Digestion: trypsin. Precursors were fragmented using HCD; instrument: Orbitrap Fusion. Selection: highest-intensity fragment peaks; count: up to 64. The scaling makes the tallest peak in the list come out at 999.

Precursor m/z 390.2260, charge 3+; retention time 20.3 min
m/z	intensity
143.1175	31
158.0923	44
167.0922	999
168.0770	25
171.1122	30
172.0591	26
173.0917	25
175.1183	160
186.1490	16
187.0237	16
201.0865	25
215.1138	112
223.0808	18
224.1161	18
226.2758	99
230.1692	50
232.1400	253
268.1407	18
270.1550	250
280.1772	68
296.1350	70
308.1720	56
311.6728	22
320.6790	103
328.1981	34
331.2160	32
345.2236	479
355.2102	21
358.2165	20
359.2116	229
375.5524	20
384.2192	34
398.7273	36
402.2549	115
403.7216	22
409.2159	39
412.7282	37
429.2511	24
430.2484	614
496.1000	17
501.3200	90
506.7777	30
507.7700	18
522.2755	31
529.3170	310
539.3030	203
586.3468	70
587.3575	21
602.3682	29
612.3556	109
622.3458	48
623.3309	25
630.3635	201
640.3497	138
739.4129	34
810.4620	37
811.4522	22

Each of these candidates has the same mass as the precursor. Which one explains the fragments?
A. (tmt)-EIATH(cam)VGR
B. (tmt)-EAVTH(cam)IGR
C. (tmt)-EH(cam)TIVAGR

(tmt)-EAVTH(cam)IGR, choice B. Matched ions (b and y): 4 for A, 14 for B and 5 for C.

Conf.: highly likely, 90%
Assignments: y1 175.12; y2 232.14; y3 345.22; y4 539.30; y4++ 270.16; y5 640.35; y5++ 320.68; y6 739.41; y7 810.46; b1 359.21; b2 430.25; b3 529.32; b4 630.36; b5++ 412.73; y1-NH3 158.09; y2-NH3 215.11; y3-NH3 328.20; y4-NH3 522.28; y5-H2O 622.35; y5-H2O++ 311.67; b4-H2O 612.36; b5-H2O++ 403.72; a1 331.22; a2 402.25; a3 501.32; a4 602.37; precursor-H2O+++ 384.22; int(AV-CO) 143.12; int(AV) 171.11; int(TH(cam)-CO) 268.14; int(H(cam)I-CO) 280.18; int(TH(cam)) 296.14; int(H(cam)I) 308.17; int(TH(cam)I) 409.22; whole tag 230.17